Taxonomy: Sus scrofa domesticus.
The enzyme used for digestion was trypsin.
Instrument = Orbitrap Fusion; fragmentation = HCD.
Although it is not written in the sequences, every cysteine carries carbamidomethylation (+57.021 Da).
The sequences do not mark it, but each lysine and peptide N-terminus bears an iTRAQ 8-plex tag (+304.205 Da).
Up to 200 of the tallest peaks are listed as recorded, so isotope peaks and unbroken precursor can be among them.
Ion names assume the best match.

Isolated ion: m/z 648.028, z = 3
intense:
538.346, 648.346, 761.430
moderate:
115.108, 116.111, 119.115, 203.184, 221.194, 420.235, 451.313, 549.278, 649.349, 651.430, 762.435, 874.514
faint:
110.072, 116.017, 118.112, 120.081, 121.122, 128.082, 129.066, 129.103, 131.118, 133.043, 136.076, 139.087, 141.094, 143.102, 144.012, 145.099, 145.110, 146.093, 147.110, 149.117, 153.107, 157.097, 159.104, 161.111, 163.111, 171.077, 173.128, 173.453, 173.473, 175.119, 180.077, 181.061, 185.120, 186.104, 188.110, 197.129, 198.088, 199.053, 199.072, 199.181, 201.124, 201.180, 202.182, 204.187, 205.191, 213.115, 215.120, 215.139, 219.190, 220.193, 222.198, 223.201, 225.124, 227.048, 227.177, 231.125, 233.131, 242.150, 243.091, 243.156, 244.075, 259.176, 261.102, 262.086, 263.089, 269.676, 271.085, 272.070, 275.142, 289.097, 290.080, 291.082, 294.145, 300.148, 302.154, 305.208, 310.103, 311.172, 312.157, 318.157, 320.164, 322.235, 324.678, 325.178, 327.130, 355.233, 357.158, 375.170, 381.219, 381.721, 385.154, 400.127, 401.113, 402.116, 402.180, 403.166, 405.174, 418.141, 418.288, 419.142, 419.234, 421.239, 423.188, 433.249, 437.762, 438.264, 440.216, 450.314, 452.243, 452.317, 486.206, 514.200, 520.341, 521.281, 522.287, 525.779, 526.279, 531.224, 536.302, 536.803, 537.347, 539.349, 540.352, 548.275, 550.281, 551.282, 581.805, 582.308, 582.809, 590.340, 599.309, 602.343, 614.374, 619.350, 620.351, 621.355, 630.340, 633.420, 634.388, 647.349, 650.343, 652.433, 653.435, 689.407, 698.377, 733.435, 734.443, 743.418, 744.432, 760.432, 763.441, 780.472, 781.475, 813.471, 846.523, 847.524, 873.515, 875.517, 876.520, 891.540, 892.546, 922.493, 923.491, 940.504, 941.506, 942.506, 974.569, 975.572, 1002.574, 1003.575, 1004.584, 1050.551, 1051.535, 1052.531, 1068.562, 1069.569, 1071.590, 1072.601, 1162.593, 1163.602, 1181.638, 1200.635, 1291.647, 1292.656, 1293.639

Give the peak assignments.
[(451.31, "y1"), (538.35, "y2"), (269.68, "y2^2"), (651.43, "y3"), (780.47, "y4"), (940.50, "y5"), (1068.56, "y6"), (1181.64, "y7"), (420.24, "b1"), (549.28, "b2"), (761.43, "b4"), (874.51, "b5"), (1002.57, "b6"), (1162.59, "b7"), (1291.65, "b8"), (520.34, "y2-H2O"), (633.42, "y3-H2O"), (922.49, "y5-H2O"), (1050.55, "y6-H2O"), (1051.54, "y6-NH3"), (525.78, "y6-H2O^2"), (630.34, "b3-H2O"), (743.42, "b4-H2O"), (521.28, "a2"), (620.35, "a3"), (733.44, "a4"), (846.52, "a5"), (173.13, "int. IS-CO"), (201.12, "int. IS"), (242.15, "int. LQ"), (261.10, "int. QC-CO"), (262.09, "int. CE-CO"), (272.07, "int. CE-H2O"), (289.10, "int. QC"), (290.08, "int. CE"), (355.23, "int. ILQ"), (402.18, "int. LQC"), (531.22, "int. LQCE"), (133.04, "immonium C(cam)"), (115.11, "reporter ion"), (116.11, "reporter ion"), (118.11, "reporter ion"), (119.12, "reporter ion"), (121.12, "reporter ion"), (243.16, "int. LQ isotope"), (263.09, "int. CE-CO isotope"), (291.08, "int. CE isotope"), (421.24, "b1 isotope"), (452.32, "y1 isotope"), (522.29, "a2 isotope"), (526.28, "y6-H2O^2 isotope"), (539.35, "y2 isotope"), (540.35, "y2 2nd isotope"), (550.28, "b2 isotope"), (551.28, "b2 2nd isotope"), (621.36, "a3 isotope"), (652.43, "y3 isotope"), (653.44, "y3 2nd isotope"), (734.44, "a4 isotope"), (762.44, "b4 isotope"), (763.44, "b4 2nd isotope"), (781.48, "y4 isotope"), (847.52, "a5 isotope"), (875.52, "b5 isotope"), (876.52, "b5 2nd isotope"), (941.51, "y5 isotope"), (942.51, "y5 2nd isotope"), (1003.58, "b6 isotope"), (1004.58, "b6 2nd isotope"), (1052.53, "y6-NH3 isotope"), (1069.57, "y6 isotope"), (1163.60, "b7 isotope"), (1292.66, "b8 isotope")]

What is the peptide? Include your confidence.
DEVILQCEISK
Certainty: firm, 99%
Could also be: none

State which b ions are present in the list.
b1, b2, b4, b5, b6, b7 and b8.

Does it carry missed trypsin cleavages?
There are none.

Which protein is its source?
Titin (A0A480SN35), residues 6808 to 6818 (shared; other genes: 18).

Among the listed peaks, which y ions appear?
y1, y2, y3, y4, y5, y6 and y7.